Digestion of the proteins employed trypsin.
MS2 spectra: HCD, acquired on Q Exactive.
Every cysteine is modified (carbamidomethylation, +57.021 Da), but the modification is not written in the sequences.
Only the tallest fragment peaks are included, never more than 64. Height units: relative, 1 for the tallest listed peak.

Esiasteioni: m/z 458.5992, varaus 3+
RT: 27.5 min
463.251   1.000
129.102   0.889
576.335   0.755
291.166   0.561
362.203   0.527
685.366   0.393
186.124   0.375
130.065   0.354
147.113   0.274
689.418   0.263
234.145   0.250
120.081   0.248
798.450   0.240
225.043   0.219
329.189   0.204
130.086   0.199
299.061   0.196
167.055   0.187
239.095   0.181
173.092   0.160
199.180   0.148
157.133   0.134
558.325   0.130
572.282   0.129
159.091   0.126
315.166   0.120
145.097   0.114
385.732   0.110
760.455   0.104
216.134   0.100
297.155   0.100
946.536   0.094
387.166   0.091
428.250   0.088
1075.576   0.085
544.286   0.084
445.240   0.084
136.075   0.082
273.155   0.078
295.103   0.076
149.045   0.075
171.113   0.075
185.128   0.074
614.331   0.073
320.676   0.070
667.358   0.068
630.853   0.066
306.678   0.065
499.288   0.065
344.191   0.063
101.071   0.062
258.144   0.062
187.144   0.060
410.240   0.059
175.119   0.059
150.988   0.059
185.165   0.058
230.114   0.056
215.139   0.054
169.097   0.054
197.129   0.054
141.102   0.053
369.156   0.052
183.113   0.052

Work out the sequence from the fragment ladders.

Precursor m/z 458.5992, charge 3+, neutral mass 1372.776 Da.

From a start of water plus a proton (19.018), the y ions read from the C-terminal end:
y1 147.113: +128.095 = K
y2 234.145: +87.032 = S
y3 291.166: +57.021 = G
y4 362.203: +71.037 = A
y5 463.251: +101.048 = T
y6 576.335: +113.084 = L/I
y7 689.418: +113.083 = L/I
y8 760.455: +71.037 = A
y9 946.536: +186.081 = W
y10 1075.576: +129.040 = E
Mass difference, last y ion to MH+: 298.21 = a gap of unknown composition

From the N-terminus, the b series, with one proton (1.007) as its origin:
b2 171.113: +170.106 = possibly A + V, or G + L/I
b4 428.250: +257.137 = possibly E + K, or R + T
b5 614.331: +186.081 = W
b6 685.366: +71.035 = A
b7 798.450: +113.084 = L/I

Given the precursor mass, the b ion at 171.113 and the y ion at 1075.576 break bonds that are 128.10 apart: K

That gives <170.106>KEWALLTAGSK; these steps do not settle the rest. Read L as L or I.

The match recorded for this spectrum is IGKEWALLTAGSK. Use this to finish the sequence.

The gap of 170.106 is IG, calculated 170.106.
Peptide mass: 1372.771 Da (calculated).

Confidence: secure
Fragment annotation:
147.113 y1
234.145 y2
291.166 y3
362.203 y4
463.251 y5
576.335 y6
689.418 y7
760.455 y8
946.536 y9
1075.576 y10
630.853 y12^2
171.113 b2
428.250 b4
614.331 b5
685.366 b6
798.450 b7
129.102 y1-H2O
130.086 y1-NH3
216.134 y2-H2O
273.155 y3-H2O
344.191 y4-H2O
173.092 y4-NH3^2
445.240 y5-H2O
558.325 y6-H2O
141.102 b3-H2O^2
410.240 b4-H2O
667.358 b6-H2O
157.133 int. AL-CO
185.128 int. AL
186.124 int. GK
187.144 int. LT-CO
197.129 int. LT-H2O
215.139 int. LT
230.114 int. TAG
258.144 int. KE
297.155 int. GKE-H2O
315.166 int. GKE
369.156 int. EWA-H2O
387.166 int. EWA
159.091 imm W